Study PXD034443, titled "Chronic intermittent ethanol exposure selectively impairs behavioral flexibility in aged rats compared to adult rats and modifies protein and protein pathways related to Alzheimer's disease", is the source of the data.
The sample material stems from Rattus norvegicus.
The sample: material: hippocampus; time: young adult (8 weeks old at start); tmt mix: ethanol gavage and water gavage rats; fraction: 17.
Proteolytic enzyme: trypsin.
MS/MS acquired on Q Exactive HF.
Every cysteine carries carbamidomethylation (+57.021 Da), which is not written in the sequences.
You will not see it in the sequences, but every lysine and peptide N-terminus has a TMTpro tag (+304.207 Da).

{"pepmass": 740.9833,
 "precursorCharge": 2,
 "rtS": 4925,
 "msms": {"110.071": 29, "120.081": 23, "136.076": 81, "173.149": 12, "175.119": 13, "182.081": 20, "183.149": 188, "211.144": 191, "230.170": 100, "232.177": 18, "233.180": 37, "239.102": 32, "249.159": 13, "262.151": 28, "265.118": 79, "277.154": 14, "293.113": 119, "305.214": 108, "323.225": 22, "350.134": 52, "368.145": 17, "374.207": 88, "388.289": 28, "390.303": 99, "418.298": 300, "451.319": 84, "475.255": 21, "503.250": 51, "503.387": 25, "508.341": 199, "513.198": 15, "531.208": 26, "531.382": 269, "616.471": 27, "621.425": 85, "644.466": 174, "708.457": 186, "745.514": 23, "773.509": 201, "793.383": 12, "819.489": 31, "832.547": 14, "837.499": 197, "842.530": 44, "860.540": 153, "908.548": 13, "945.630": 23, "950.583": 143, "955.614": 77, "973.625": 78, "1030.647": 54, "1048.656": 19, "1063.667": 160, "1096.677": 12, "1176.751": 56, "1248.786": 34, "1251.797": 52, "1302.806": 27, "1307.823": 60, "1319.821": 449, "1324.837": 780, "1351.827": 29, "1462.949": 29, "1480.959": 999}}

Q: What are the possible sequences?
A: LLIESLGK 99%

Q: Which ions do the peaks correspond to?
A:
m/z 305.214: whole tag
m/z 390.303: a1
m/z 418.298: b1
m/z 451.319: y1
m/z 503.387: a2
m/z 508.341: y2
m/z 531.382: b2
m/z 616.471: a3
m/z 621.425: y3
m/z 644.466: b3
m/z 708.457: y4
m/z 745.514: a4
m/z 773.509: b4
m/z 819.489: y5-H2O
m/z 832.547: a5
m/z 837.499: y5
m/z 842.530: b5-H2O
m/z 860.540: b5
m/z 945.630: a6
m/z 950.583: y6
m/z 955.614: b6-H2O
m/z 973.625: b6
m/z 1030.647: b7
m/z 1063.667: y7
m/z 1480.959: p